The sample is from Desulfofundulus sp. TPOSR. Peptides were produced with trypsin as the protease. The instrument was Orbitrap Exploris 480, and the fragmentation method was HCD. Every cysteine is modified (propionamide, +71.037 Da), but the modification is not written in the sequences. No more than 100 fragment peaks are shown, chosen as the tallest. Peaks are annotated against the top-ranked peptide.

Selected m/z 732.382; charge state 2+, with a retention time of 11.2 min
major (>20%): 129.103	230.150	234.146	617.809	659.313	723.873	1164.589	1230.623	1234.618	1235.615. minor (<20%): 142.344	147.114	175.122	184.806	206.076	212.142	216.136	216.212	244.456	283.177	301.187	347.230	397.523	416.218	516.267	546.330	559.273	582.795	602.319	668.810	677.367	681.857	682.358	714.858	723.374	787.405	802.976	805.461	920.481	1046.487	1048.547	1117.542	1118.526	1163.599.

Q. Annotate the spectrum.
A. y1 147.114, y2 234.146, y3 347.230, y6 546.330, y7 677.367, y8 805.461, y9 920.481, y10 1048.547, y12 1234.618, y12^2+ 617.809, y13^2+ 681.857, b2 230.150, b3 301.187, b4 416.218, b7 787.405, b10 1046.487, b11 1117.542, b11^2+ 559.273, b12 1230.623, y1-H2O 129.103, y2-H2O 216.136, y10-NH3^2+ 516.267, b2-H2O 212.142, b3-H2O 283.177, parent-H2O^2+ 723.374, parent-NH3^2+ 723.873

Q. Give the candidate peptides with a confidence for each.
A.
#1 TKADQDKMGAALSK, probability 99%

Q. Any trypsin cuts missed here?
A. The missed-cleavage count is 2, with no cut after K2 and K7.

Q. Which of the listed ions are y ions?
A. y1, y2, y3, y6, y7, y8, y9, y10, y12 and y13.

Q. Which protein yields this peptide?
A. Elongation factor G (fusA, A0A1M6LYS9, Desulfofundulus thermosubterraneus), residues 415 to 428.